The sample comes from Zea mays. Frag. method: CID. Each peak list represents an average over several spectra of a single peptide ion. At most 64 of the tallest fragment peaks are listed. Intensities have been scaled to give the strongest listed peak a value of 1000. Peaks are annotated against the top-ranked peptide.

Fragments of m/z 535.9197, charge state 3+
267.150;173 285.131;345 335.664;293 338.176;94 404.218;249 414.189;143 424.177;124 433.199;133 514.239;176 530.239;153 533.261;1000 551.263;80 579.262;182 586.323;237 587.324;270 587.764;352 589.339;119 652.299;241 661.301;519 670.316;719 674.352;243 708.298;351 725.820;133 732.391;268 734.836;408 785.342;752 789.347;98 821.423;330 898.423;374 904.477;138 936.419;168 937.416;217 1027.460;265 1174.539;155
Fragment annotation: y3+ = 404.218, y4+ = 533.261, y5+ = 670.316, y5++ = 335.664, y6+ = 785.342, y7+ = 898.423, y8+ = 1027.460, y8++ = 514.239, y9+ = 1174.539, y9++ = 587.764, y10++ = 661.301, y11++ = 734.836, b2+ = 285.131, b4+ = 579.262, b5+ = 708.298, b7+ = 936.419, y5-H2O+ = 652.299, y11-H2O++ = 725.820, b3-H2O+ = 414.189, a4+ = 551.263, precursor-NH3+++ = 530.239, internal-FFE = 424.177
Peptide call: HFFFELDHEQTR, 0.99
Chemical formula: C74H100N20O21
Matched intensity: 76%
Bonds covered: 9 of 11
Residues the ladder does not order: Q10-R12